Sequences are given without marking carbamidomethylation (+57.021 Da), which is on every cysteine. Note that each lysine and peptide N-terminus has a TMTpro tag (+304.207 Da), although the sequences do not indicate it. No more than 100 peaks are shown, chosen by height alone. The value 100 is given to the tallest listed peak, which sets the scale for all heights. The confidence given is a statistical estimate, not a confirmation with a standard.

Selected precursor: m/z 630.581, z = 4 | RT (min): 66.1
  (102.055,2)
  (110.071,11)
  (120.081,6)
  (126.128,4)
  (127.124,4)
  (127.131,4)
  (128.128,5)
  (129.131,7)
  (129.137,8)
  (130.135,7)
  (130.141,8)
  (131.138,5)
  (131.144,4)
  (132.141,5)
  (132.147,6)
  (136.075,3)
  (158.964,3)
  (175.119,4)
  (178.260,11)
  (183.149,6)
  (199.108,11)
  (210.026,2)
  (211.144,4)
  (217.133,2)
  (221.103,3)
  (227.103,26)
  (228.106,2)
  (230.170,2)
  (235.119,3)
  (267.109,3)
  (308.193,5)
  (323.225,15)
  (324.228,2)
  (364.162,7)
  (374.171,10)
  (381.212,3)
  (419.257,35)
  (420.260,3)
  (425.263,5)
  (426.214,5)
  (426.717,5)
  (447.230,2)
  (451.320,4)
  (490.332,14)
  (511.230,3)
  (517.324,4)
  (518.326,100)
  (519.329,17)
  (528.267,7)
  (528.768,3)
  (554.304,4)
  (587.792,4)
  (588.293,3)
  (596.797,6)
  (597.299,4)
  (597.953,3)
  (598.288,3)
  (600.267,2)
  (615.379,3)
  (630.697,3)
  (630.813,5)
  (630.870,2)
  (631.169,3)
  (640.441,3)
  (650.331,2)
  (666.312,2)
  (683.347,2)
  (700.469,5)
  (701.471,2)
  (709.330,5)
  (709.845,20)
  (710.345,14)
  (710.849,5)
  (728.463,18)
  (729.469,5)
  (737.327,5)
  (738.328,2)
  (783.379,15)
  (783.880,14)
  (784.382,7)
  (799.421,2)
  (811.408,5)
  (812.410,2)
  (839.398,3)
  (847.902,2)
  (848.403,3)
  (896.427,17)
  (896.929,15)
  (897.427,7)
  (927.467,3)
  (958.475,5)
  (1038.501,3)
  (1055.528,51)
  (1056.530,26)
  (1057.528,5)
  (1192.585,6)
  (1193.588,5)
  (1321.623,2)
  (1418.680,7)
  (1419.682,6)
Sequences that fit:
- NVPLPEFPEHPFQEEHLR, confident
PTMs: only the fixed ones
Formula: C110[13C]7H172N28[15N]2O32
Monoisotopic mass: 2518.2929 Da
Share of listed intensity explained: 86%
Bond coverage: 16 of 17
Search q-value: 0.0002
From protein: Insulin-degrading enzyme (Ide, Q9JHR7)
Precursor neutral mass: 2518.295 Da
Stretches of unproven order: H16-L17
Marked peaks:
175.12	y1
425.26	y3
554.30	y4
683.35	y5
811.41	y6
958.48	y7
1055.53	y8
528.27	y8^2
1192.59	y9
596.80	y9^2
1321.62	y10
1418.68	y11
709.85	y11^2
783.38	y12^2
847.90	y13^2
896.43	y14^2
597.95	y14^3
419.26	b1
518.33	b2
615.38	b3
728.46	b4
1038.50	y8-NH3
587.79	y9-H2O^2
490.33	a2
700.47	a4
183.15	int(PL-CO)
199.11	int(PE-CO)
211.14	int(PL)
227.10	int(PE)
235.12	int(HP)
267.11	int(EH)
364.16	int(PEH)
374.17	int(PEF)
511.23	int(FPEH)
600.27	int(PEFPE)
737.33	int(PEFPEH)
102.06	E immonium
110.07	H immonium
120.08	F immonium
126.13	tag reporter
127.12	tag reporter
127.13	tag reporter
128.13	tag reporter
129.13	tag reporter
129.14	tag reporter
130.14	tag reporter
130.14	tag reporter
131.14	tag reporter
131.14	tag reporter
132.14	tag reporter
132.15	tag reporter
228.11	int(PE) isotope
420.26	b1 isotope
519.33	b2 isotope
528.77	y8^2 isotope
588.29	y9-H2O^2 isotope
597.30	y9^2 isotope
598.29	y14^3 isotope
701.47	a4 isotope
710.35	y11^2 isotope
710.85	y11^2 2nd isotope
729.47	b4 isotope
738.33	int(PEFPEH) isotope
783.88	y12^2 isotope
784.38	y12^2 2nd isotope
812.41	y6 isotope
848.40	y13^2 isotope
896.93	y14^2 isotope
897.43	y14^2 2nd isotope
1056.53	y8 isotope
1057.53	y8 2nd isotope
1193.59	y9 isotope
1419.68	y11 isotope

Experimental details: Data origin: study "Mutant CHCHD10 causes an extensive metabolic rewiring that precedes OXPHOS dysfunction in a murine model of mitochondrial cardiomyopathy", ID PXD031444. The analysed material came from Mus musculus. Sample details: material: heart. The sample was digested using trypsin. Acquired on Orbitrap Fusion Lumos with HCD.